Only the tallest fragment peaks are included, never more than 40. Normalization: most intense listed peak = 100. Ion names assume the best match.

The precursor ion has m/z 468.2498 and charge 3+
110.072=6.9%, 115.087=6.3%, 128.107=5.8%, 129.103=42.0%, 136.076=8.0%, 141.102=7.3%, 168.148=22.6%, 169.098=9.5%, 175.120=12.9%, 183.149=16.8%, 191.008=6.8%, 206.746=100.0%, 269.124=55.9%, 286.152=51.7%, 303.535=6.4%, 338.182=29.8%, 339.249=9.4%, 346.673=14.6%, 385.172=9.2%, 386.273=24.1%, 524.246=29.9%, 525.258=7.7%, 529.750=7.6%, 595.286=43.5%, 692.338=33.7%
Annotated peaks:
175.120	y1+
338.182	y2+
524.246	y4+
595.286	y5+
692.338	y6+
346.673	y6++
529.750	y10-H2O++
385.172	internal-PEGT
136.076	imm(Y)
Rank 1: VKVPEGTPAGEYR, strong
Theoretical neutral mass: 1401.7252 Da
Mass error: +1.7 ppm
Observed mass: 1401.728 Da

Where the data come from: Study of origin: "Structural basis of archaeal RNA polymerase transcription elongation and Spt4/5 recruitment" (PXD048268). Organism: Pyrococcus furiosus. Structure-function study of archaeal RNA polymerase and Spt4/5 in Pyrococcus furiosus. Affinity purification-mass spectrometry compared His-tagged RNA polymerase (rpoD-tagged strain) pulldowns with a His-tag-only control strain to identify interacting proteins, four replicates each. Recorded for this sample: strain: HisOnly; material: His-tag affinity eluate from cell lysate; genotype: plasmid expressing 6xHis-tag only; treatment: pulldown bait: His-tag only (control); time: 12 hours growth; medium: half-strength SME with yeast extract, peptone, pyruvate; setting: 95 °C, anaerobic. Protein cleavage by trypsin. Source instrument: Q Exactive HF.